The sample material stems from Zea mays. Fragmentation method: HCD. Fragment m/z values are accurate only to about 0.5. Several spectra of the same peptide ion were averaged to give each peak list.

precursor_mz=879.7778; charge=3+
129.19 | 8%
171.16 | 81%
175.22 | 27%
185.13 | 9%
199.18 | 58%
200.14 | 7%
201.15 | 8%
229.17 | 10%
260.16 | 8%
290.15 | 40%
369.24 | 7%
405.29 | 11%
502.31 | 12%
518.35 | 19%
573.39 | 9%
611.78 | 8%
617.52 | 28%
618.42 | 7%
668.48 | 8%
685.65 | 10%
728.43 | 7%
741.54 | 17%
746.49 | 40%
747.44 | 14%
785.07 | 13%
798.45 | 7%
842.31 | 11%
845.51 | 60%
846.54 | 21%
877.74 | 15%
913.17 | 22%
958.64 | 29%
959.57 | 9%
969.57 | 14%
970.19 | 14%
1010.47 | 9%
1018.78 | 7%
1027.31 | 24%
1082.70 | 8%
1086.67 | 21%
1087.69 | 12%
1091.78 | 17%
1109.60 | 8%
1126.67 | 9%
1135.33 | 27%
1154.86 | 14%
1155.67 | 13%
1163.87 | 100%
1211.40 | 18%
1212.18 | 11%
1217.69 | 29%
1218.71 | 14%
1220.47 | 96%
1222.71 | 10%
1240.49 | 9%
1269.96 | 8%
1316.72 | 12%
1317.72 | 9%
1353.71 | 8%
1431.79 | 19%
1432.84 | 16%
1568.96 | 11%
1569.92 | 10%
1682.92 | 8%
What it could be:
1. VVIGSEDLAANHDVMQIVEVLDDR - very strong
Chemical formula: C112H185N31O40S
Calculated mass: 2636.3116 Da
Order not shown by the fragments: none
Matched peaks:
  171.16 a2
  175.22 y1
  199.18 b2
  290.15 y2
  369.24 b4
  405.29 y3
  518.35 y4
  617.52 y5
  618.42 y5 13C
  746.49 y6
  747.44 y6 13C
  785.07 y13^2
  842.31 y14^2
  845.51 y7
  846.54 y7 13C
  877.74 y15^2
  913.17 y16^2
  958.64 y8
  959.57 y8 13C
  969.57 y17^2
  1018.78 y18-NH3^2
  1027.31 y18^2
  1082.70 y19-H2O^2
  1086.67 y9
  1087.69 y9 13C
  1091.78 y19^2
  1135.33 y20^2
  1154.86 y21-H2O^2
  1163.87 y21^2
  1211.40 y22-H2O^2
  1217.69 y10
  1218.71 y10 13C
  1220.47 y22^2
  1269.96 y23^2
  1316.72 y11
  1317.72 y11 13C
  1431.79 y12
  1432.84 y12 13C
  1568.96 y13
  1569.92 y13 13C
  1682.92 y14